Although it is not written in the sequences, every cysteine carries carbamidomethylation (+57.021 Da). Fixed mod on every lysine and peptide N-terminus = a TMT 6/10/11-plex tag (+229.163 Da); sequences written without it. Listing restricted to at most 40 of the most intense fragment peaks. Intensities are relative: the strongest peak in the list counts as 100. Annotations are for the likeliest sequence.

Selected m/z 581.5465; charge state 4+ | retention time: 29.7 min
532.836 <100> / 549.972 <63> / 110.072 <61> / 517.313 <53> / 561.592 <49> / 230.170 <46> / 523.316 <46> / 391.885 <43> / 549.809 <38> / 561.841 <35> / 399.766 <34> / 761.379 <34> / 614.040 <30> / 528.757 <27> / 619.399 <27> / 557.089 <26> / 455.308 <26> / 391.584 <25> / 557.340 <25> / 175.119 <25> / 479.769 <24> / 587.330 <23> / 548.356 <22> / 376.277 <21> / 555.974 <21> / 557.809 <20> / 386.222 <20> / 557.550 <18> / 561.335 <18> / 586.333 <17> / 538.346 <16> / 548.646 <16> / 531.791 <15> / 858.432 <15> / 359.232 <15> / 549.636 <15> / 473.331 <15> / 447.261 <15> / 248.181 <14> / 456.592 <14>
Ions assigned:
175.119  y1 +R
761.379  y7
858.432  y8 +P
455.308  b4-98^2
587.330  b6-98^2
230.170  intact tag
Proposed sequence: RKPS[Phospho]PS[Phospho]PPPPTATESR [fairly confident, 90%]
Modified residues: phosphorylation on S4 and phosphorylation on S6 | Elemental formula: C89[13C]8H163N25[15N]2O34P2 | Theoretical neutral mass: 2322.1540 Da | Precursor mass error: +1.2 ppm | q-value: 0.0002 | Precursor neutral mass: 2322.157 Da | Order not shown by the fragments: R1-P8, P10-S15

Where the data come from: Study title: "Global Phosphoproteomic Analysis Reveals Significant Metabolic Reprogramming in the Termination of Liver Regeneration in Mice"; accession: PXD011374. Species of origin: Mus musculus. Conditions of this sample: material: liver; extract: phosphopeptides (IMAC enrichment). The protease here was trypsin. Mass spectrometer Q Exactive Plus, fragmentation HCD.